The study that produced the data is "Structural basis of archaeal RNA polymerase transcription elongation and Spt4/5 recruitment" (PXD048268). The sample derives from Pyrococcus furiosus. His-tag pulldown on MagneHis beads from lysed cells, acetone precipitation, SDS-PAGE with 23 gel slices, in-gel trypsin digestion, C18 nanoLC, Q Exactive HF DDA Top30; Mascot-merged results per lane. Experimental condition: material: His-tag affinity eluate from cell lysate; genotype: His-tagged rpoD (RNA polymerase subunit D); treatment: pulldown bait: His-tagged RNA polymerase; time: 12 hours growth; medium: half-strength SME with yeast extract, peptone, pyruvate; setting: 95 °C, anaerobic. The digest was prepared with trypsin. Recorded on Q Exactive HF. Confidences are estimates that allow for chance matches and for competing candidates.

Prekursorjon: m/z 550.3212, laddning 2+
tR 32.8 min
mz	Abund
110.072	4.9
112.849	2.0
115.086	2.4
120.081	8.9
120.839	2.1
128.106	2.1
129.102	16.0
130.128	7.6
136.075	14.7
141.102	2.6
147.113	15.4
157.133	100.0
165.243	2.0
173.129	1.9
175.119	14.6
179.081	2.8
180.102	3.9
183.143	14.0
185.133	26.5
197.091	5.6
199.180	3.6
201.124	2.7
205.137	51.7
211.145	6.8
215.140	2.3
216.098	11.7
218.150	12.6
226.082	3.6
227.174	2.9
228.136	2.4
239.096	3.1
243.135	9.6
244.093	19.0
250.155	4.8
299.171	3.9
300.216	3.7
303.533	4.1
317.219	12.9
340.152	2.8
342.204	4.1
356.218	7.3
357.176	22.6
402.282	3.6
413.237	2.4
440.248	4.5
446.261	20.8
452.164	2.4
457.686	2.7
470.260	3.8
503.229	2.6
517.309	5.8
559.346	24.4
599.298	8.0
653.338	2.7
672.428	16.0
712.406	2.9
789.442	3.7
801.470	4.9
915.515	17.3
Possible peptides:
1. AINEIIEVAK: 0.99
PTMs: none; Calculated monoisotopic mass: 1098.6285 Da; Precursor error: -0.6 ppm; Cleavages seen: 8 of 9; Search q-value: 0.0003; Order not fixed by the main ion series: A1-I2
Identified fragments: [(129.102, "y1-H2O"), (147.113, "y1"), (157.133, "a2"), (199.180, "int(II-CO)"), (201.124, "y2-NH3"), (215.140, "int(EI-CO)"), (216.098, "int(NE-CO)"), (218.150, "y2"), (226.082, "int(NE-H2O)"), (227.174, "int(II)"), (228.136, "int(IN)"), (243.135, "int(EI)"), (244.093, "int(NE)"), (299.171, "b3"), (317.219, "y3"), (342.204, "int(IEV)"), (356.218, "int(EII)"), (357.176, "int(INE)"), (413.237, "int(IEVA)"), (446.261, "y4"), (470.260, "int(INEI)"), (559.346, "y5"), (672.428, "y6"), (801.470, "y7"), (915.515, "y8")]